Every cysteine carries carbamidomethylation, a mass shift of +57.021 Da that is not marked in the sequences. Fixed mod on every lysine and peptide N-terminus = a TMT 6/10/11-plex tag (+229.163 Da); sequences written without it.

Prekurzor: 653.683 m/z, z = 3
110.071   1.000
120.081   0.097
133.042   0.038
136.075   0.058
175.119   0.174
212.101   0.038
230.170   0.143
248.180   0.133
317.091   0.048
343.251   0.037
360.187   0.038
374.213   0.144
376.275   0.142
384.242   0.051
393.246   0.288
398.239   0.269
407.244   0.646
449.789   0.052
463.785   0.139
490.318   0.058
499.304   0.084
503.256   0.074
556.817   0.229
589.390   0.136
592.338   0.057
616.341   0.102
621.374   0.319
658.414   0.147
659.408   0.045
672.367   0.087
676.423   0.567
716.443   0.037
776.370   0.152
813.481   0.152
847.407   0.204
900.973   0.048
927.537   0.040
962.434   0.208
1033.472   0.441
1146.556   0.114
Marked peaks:
175.12 y1
374.21 y4
503.26 y5
616.34 y6
776.37 y7
847.41 y8
962.43 y9
1033.47 y10
1146.56 y11
343.25 b1
490.32 b2
589.39 b3
676.42 b4
813.48 b5
407.24 b5^2
463.79 b6^2
499.30 b7^2
556.82 b8^2
592.34 b9^2
658.41 b4-18
398.24 b5-18^2
110.07 imm H
120.08 imm F
133.04 imm C(cam)
230.17 cleaved tag
Best candidate: LFVSHIADACLEGAAR
Confidence in the match: 99%
Modified residues: only the fixed ones; Elemental formula: C83[13C]4H140N23[15N]O25S; Share of listed intensity explained: 79%; Bonds covered: 13 of 15; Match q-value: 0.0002

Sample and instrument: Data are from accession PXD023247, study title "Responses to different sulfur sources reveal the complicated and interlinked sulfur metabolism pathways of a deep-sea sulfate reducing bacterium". Sample from Oceanidesulfovibrio marinus. Digestion was done with trypsin. Spectra from Q Exactive Plus, fragmentation method HCD.